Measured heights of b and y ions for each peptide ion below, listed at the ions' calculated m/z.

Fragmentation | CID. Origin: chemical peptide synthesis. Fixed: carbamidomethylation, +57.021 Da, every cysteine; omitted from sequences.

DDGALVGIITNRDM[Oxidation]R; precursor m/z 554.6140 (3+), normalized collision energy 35
175.119;1 y1
219.094;1 y3(2+)
231.061;10 b2
288.083;13 b3
297.145;1 y4(2+)
322.154;7 y2
354.166;2 y5(2+)
359.120;18 b4
404.690;5 y6(2+)
437.181;1 y3
461.232;9 y7(2+)
472.204;19 b5
517.774;9 y8(2+)
546.285;34 y9(2+)
571.272;17 b6
593.282;1 y4
595.819;100 y10(2+)
613.330;2 b12(2+)
628.294;2 b7
652.361;95 y11(2+)
670.844;3 b13(2+)
687.880;10 y12(2+)
707.325;1 y5
716.390;69 y13(2+)
741.378;2 b8
744.362;2 b14(2+)
773.904;1 y14(2+)
808.373;1 y6
854.462;1 b9
921.457;1 y7
955.509;1 b10
1034.541;1 y8
1069.552;1 b11
1225.654;1 b12
1340.680;1 b13

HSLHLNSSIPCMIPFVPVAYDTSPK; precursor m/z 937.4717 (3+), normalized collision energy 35
331.198;1 y3
338.182;1 b3
351.688;1 b6(2+)
391.190;1 y7(2+)
395.204;1 b7(2+)
432.245;1 y4
438.720;1 b8(2+)
475.241;2 b4
489.251;2 y9(2+)
495.262;1 b9(2+)
538.785;2 y10(2+)
547.272;1 y5
588.325;2 b5
612.319;1 y11(2+)
623.803;4 b11(2+)
660.845;24 y12(2+)
689.324;29 b12(2+)
702.368;3 b6
710.336;2 y6
717.387;4 y13(2+)
745.866;100 b13(2+)
781.373;2 y7
789.400;4 b7
794.392;4 b14(2+)
862.923;7 y15(2+)
867.926;3 b15(2+)
876.432;3 b8
880.441;3 y8
911.449;37 y16(2+)
917.461;37 b16(2+)
967.991;1 y17(2+)
977.494;34 y9
989.516;34 b9
1011.507;1 y18(2+)
1015.521;1 b18(2+)
1051.040;2 b19(2+)
1055.023;1 y19(2+)
1076.562;4 y10
1086.569;2 b10
1132.571;4 b20(2+)
1168.587;1 y21(2+)
1223.631;4 y11
1237.116;1 y22(2+)
1240.609;2 b22(2+)
1246.600;1 b11
1284.125;3 b23(2+)
1293.658;3 y23(2+)
1320.683;96 y12
1332.651;2 b24(2+)
1377.640;3 b12
1433.767;4 y13
1490.724;19 b13
1564.808;2 y14
1587.777;1 b14
1821.891;2 y16

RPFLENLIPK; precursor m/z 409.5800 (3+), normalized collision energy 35
147.113;3 y1
179.128;1 y3(2+)
201.118;1 b3(2+)
235.670;3 y4(2+)
244.166;83 y2
254.161;100 b2
257.660;12 b4(2+)
292.692;30 y5(2+)
322.182;50 b5(2+)
357.213;87 y6(2+)
357.250;87 y3
379.203;33 b6(2+)
401.230;36 b3
413.755;3 y7(2+)
435.745;99 b7(2+)
470.334;43 y4
487.289;89 y8(2+)
492.287;84 b8(2+)
514.314;25 b4
540.814;10 b9(2+)
584.377;56 y5
643.356;19 b5
713.419;23 y6
757.399;12 b6
826.503;1 y7
870.483;13 b7
983.567;1 b8

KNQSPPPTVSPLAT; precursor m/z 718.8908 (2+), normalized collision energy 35
243.145;2 b2
304.187;1 y3
371.204;2 b3
375.201;1 b7(2+)
401.239;20 y4
458.236;20 b4
475.259;1 b9(2+)
488.271;34 y5
518.775;1 b10(2+)
555.289;5 b5
567.301;2 b11(2+)
587.340;3 y6
623.843;24 b12(2+)
652.341;5 b6
659.362;100 b13(2+)
688.388;8 y7
749.394;1 b7
785.440;4 y8
850.442;5 b8
882.493;8 y9
949.510;68 b9
979.546;41 y10
1036.542;44 b10
1066.578;3 y11
1133.595;1 b11
1194.636;1 y12
1246.679;4 b12
1308.679;1 y13
1317.716;1 b13

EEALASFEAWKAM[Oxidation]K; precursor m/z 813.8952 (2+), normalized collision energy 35
259.092;6 b2
294.148;8 y2
330.130;20 b3
365.185;28 y3
443.214;8 b4
493.280;25 y4
513.758;2 y8(2+)
514.251;7 b5
557.273;8 y9(2+)
592.792;14 y10(2+)
601.283;8 b6
631.806;3 b11(2+)
649.334;29 y11(2+)
667.325;5 b12(2+)
679.360;33 y5
684.853;69 y12(2+)
740.842;11 b13(2+)
748.351;6 b7
749.374;18 y13(2+)
750.397;58 y6
877.394;11 b8
879.439;46 y7
948.431;10 b9
1026.508;46 y8
1113.540;100 y9
1134.510;17 b10
1184.577;78 y10
1262.605;10 b11
1297.661;10 y11
1333.642;12 b12
1368.698;6 y12
1480.678;12 b13
1497.741;2 y13

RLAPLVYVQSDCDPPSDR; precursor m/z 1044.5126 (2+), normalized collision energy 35
341.230;1 b3
377.178;1 y3
438.282;1 b4
474.231;1 y4
524.704;1 y9(2+)
551.366;1 b5
564.332;1 b10(2+)
571.283;100 y5
621.846;1 b11(2+)
638.267;1 y11(2+)
650.435;1 b6
686.310;1 y6
701.861;1 b12(2+)
719.799;1 y12(2+)
759.375;1 b13(2+)
813.498;1 b7
846.341;4 y7
856.427;1 b15(2+)
874.401;1 y15(2+)
899.943;1 b16(2+)
909.920;1 y16(2+)
912.567;1 b8
957.457;1 b17(2+)
961.368;1 y8
966.462;1 y17(2+)
1040.625;1 b9
1127.657;1 b10
1176.459;1 y10
1242.684;9 b11
1275.527;1 y11
1402.715;1 b12
1438.590;1 y12
1517.742;62 b13
1537.659;1 y13
1614.794;1 b14
1650.743;1 y14
1711.847;1 b15
1747.796;1 y15
1798.879;1 b16
1818.833;1 y16
1913.906;1 b17
1931.917;1 y17

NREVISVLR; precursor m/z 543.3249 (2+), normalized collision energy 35
175.119;31 y1
250.135;1 b4(2+)
271.151;35 b2
288.203;10 y2
294.197;1 y5(2+)
343.732;2 y6(2+)
350.193;4 b6(2+)
387.271;9 y3
399.727;3 b7(2+)
400.194;13 b3
408.253;2 y7(2+)
456.269;6 b8(2+)
474.303;43 y4
486.303;17 y8(2+)
499.262;13 b4
587.388;52 y5
612.346;22 b5
686.456;53 y6
699.378;20 b6
798.447;74 b7
815.499;100 y7
911.531;87 b8
971.600;1 y8

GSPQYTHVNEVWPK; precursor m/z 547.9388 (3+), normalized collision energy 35
242.114;3 b3
244.166;16 y2
265.160;3 y4(2+)
370.172;7 b4
386.175;3 b7(2+)
386.703;3 y6(2+)
430.245;13 y3
436.237;19 y7(2+)
492.730;9 b9(2+)
504.767;25 y8(2+)
529.313;68 y4
533.235;28 b5
555.291;29 y9(2+)
557.252;7 b10(2+)
606.786;6 b11(2+)
636.822;100 y10(2+)
658.356;17 y5
699.826;9 b12(2+)
700.852;58 y11(2+)
771.342;4 b7
772.399;43 y6
871.467;19 y7
984.453;1 b9
1008.526;2 y8
1109.574;1 y9
1113.496;1 b10
1272.637;1 y10